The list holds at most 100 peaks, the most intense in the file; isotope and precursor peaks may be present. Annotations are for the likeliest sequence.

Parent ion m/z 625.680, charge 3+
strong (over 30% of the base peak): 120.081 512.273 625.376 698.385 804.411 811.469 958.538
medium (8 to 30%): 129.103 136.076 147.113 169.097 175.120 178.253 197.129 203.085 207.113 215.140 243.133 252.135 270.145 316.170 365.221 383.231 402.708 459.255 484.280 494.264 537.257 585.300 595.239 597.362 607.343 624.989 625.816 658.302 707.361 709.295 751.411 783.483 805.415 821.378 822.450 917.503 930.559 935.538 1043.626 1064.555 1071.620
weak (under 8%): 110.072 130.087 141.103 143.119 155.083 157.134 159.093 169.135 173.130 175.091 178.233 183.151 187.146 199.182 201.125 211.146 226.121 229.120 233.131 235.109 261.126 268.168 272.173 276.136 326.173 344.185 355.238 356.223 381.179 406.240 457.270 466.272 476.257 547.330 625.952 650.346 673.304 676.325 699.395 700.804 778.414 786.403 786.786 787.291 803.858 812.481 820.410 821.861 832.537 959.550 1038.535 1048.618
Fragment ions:
m/z 804.411: y8
m/z 811.469: b7
m/z 120.081: imm F
m/z 958.538: b8
m/z 698.385: b6
m/z 402.708: y8^2+
m/z 585.300: b5
m/z 707.361: y7
m/z 129.103: y1-H2O
m/z 1071.620: b9
m/z 751.411: y14-NH3^2+
m/z 147.113: y1
m/z 537.257: y5
m/z 1064.555: y10
m/z 917.503: y9
m/z 459.255: y9^2+
m/z 1043.626: a9
m/z 805.415: y8 isotope
m/z 211.146: internal LP
m/z 201.125: internal LS
m/z 786.403: y8-H2O
m/z 268.168: internal LPG
m/z 650.346: y6
m/z 183.151: internal LP-CO
m/z 959.550: b8 isotope
m/z 130.087: y1-NH3
m/z 406.240: b7^2+
m/z 229.120: internal LD
m/z 155.083: internal PG
m/z 173.130: internal LS-CO
m/z 175.091: y3^2+
Leading candidate: REALDLIFLPGLSTSDK
Confidence in the match: high
Calculated monoisotopic mass: 1874.0149 Da; Share of listed intensity explained: 44%; Cleavages seen: 10 of 16; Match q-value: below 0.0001

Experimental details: The sample derives from Moorella thermoacetica ATCC 39073. Proteolysis: trypsin. The spectra come from Orbitrap Fusion Lumos, and fragmentation was by HCD.